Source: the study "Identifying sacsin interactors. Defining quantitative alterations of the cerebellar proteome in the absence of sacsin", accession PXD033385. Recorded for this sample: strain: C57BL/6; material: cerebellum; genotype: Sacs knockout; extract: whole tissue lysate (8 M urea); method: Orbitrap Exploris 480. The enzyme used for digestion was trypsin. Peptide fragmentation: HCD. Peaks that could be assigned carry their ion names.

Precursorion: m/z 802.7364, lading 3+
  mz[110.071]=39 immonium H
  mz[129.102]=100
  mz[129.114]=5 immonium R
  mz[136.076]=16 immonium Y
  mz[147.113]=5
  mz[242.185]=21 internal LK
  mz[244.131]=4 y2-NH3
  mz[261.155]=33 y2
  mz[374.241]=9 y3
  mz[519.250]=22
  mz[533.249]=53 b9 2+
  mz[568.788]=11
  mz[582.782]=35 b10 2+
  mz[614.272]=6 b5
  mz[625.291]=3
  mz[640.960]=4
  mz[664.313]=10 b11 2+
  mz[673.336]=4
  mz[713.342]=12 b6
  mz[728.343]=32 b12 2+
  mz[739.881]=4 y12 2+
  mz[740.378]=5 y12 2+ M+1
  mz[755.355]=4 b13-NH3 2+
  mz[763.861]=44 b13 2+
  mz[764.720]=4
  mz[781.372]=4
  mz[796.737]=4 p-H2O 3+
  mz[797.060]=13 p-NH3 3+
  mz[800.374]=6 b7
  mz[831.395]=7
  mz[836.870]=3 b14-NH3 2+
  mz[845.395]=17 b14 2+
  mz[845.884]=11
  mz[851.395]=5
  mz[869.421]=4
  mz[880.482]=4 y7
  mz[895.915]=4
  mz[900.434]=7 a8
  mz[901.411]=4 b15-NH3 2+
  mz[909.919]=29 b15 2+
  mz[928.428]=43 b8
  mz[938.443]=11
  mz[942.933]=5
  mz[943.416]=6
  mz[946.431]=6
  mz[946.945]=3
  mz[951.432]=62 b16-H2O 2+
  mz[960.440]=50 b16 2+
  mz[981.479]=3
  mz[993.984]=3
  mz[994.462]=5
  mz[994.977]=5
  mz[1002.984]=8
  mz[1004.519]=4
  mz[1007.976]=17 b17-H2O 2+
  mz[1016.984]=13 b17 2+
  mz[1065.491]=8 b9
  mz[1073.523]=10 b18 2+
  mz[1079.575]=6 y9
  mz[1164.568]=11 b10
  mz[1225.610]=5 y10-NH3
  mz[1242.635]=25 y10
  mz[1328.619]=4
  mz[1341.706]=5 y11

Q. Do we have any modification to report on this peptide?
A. Yes, this peptide has carbamidomethylation on C1.

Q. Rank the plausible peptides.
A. C[+57.0215]RAPEVSQHVYQAYETILKN
Confidence: 99%
Also possible: none

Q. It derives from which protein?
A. AP-1 complex subunit beta-1 (AP1B1, Q10567, Homo sapiens), residues 930 to 949; number of other genes with the same peptide: 1.